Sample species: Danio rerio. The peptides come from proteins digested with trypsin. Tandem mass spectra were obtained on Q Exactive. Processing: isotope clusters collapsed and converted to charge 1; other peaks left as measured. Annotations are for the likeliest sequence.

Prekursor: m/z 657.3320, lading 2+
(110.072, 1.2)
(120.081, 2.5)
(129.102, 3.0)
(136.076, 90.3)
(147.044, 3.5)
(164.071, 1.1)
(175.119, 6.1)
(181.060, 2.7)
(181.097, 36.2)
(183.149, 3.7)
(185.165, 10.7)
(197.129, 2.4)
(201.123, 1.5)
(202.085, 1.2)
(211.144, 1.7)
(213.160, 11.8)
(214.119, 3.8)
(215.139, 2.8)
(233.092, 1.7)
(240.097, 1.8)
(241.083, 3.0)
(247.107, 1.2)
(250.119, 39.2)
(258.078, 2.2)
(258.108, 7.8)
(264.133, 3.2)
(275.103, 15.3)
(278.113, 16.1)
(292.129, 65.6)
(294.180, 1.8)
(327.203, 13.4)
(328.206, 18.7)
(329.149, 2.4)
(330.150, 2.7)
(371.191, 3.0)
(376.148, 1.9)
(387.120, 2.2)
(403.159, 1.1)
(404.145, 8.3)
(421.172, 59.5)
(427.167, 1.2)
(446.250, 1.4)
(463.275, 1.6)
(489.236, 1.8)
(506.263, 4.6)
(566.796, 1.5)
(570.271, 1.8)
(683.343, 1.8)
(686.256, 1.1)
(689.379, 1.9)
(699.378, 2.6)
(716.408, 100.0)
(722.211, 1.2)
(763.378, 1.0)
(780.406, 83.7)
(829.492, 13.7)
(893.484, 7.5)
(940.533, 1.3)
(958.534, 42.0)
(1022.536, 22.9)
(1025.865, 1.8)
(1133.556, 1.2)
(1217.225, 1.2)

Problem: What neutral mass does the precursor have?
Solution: 1312.649 Da. Working: subtract the proton mass 1.00728 from the m/z, then multiply by 2.

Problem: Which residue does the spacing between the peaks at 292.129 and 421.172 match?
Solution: A difference of 129.043 is observed; it matches glutamate (E), residue mass 129.043.

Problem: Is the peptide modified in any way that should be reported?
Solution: The answer is yes: oxidation on M9.

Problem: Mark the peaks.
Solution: 175.119 = y1, 570.271 = y4, 780.406 = y6, 893.484 = y7, 1022.536 = y8, 292.129 = b2, 421.172 = b3, 716.408 = y6-CH4SO, 763.378 = y6-NH3, 829.492 = y7-CH4SO, 958.534 = y8-CH4SO, 1133.556 = y9-NH3, 566.796 = y9-H2O²⁺, 275.103 = b2-NH3, 403.159 = b3-H2O, 404.145 = b3-NH3, 264.133 = a2, 183.149 = int. IP-CO, 197.129 = int. LT-H2O, 211.144 = int. IP, 215.139 = int. LT, 240.097 = int. QE-H2O, 258.108 = int. QE, 371.191 = int. QEI, 120.081 = F immonium, 136.076 = Y immonium

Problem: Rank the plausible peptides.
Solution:
1) YQEIPLTFM(+15.99)R 0.99

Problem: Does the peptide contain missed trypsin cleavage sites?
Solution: No, none.